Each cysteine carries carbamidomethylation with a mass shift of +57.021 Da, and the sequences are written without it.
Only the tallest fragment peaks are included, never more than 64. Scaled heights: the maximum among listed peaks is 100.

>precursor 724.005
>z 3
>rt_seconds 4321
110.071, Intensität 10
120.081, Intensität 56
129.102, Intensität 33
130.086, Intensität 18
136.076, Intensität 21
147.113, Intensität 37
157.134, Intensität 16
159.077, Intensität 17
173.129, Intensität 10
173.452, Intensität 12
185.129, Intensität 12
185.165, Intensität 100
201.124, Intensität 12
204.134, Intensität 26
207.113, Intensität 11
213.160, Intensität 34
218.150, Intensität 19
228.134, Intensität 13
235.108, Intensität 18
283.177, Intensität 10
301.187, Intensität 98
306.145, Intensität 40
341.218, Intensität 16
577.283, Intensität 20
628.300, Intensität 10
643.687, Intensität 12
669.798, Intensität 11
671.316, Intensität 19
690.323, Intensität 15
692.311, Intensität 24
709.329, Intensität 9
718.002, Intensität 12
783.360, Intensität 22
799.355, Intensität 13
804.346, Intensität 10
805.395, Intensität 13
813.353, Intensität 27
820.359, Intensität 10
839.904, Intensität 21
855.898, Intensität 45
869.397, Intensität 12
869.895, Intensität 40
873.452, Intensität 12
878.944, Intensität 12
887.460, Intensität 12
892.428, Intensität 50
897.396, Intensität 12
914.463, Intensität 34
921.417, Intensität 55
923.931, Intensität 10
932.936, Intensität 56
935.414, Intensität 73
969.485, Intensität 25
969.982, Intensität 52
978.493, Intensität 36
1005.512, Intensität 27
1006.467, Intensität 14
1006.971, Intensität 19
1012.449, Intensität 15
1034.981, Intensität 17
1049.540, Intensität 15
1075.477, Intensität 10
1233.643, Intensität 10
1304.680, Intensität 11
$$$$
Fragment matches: no ion series assigned
Putative peptide: unknown

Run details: Organisms in this study: Sulfurospirillum multivorans and Sulfurospirillum cavolei NBRC 109482. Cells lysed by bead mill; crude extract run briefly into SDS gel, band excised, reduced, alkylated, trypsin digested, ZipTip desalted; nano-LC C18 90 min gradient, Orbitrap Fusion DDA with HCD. Enzyme: trypsin. The spectra come from Orbitrap Fusion, and fragmentation was by HCD.